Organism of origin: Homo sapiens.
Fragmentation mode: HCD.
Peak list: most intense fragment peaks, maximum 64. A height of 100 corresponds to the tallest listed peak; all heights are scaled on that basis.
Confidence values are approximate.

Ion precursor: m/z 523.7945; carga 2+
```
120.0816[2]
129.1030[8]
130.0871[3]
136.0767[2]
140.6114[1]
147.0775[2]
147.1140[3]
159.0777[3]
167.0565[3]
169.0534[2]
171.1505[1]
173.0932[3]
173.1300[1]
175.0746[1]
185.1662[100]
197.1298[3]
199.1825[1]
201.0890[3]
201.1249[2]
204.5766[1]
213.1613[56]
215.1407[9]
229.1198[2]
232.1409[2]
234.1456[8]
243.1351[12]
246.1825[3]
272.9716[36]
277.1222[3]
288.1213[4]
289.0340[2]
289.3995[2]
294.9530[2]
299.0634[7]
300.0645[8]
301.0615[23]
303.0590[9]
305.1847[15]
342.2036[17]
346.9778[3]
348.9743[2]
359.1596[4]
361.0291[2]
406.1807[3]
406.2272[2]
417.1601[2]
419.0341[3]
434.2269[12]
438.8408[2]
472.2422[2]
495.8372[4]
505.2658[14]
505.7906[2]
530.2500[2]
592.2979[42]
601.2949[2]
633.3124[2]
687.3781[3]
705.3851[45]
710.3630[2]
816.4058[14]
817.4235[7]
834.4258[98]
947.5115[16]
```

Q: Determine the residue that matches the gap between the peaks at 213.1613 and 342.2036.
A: Spacing 129.0423 -> glutamate (E), residue mass 129.0426.

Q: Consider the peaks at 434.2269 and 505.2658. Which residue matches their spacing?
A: Between the peaks lies a gap of 71.0389, matching alanine (A), for which the residue mass is 71.0371.

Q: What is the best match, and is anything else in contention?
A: VLELSAEASK [99%]

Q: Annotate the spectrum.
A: 129.1030 = y1-H2O, 130.0871 = y1-NH3, 147.1140 = y1, 159.0777 = internal-SA, 173.0932 = internal-AE-CO, 173.1300 = internal-LS-CO, 185.1662 = a2, 201.0890 = internal-AE, 201.1249 = internal-LS, 213.1613 = b2, 215.1407 = internal-LE-CO, 234.1456 = y2, 243.1351 = internal-LE, 288.1213 = internal-SAE, 305.1847 = y3, 342.2036 = b3, 359.1596 = internal-SAEA, 434.2269 = y4, 505.2658 = y5, 592.2979 = y6, 687.3781 = y7-H2O, 705.3851 = y7, 834.4258 = y8, 947.5115 = y9

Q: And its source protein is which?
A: HAUS augmin-like complex subunit 8 (HAUS8, Q9BT25), residues 315 to 324.